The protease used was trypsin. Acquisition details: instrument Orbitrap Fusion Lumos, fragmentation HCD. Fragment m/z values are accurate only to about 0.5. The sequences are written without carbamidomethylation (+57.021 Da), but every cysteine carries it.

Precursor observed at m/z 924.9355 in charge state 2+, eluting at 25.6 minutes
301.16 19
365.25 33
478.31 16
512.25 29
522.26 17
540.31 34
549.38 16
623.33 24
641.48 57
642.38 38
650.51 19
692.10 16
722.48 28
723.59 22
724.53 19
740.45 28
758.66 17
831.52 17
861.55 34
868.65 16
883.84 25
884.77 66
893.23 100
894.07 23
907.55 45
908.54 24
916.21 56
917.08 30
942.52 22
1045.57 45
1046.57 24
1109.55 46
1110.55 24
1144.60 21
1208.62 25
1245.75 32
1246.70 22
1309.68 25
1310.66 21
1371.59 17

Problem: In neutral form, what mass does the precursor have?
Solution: In daltons, 1847.856, from (m/z − 1.00728) × 2.

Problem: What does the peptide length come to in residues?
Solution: Length: 17 residues.

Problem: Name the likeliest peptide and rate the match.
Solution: ISDSHTVSDQETALMSK, strong

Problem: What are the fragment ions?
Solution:
641.48 b6
916.21 prec-H2O^2
1109.55 y10
907.55 y8
540.31 b5
365.25 y3
740.45 b7
722.48 b7-H2O
1208.62 y11
1309.68 y12
623.33 b6-H2O
908.54 y8 M+1
1110.55 y10 M+1
942.52 b9
1310.66 y12 M+1
650.51 y6
758.66 y14-H2O^2
1371.59 b13
522.26 b5-H2O
549.38 y5
868.65 y16^2
478.31 y4

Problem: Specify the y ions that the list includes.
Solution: y3, y4, y5, y6, y8, y10, y11, y12 and y16.

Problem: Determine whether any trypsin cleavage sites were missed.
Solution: Missed sites: 0.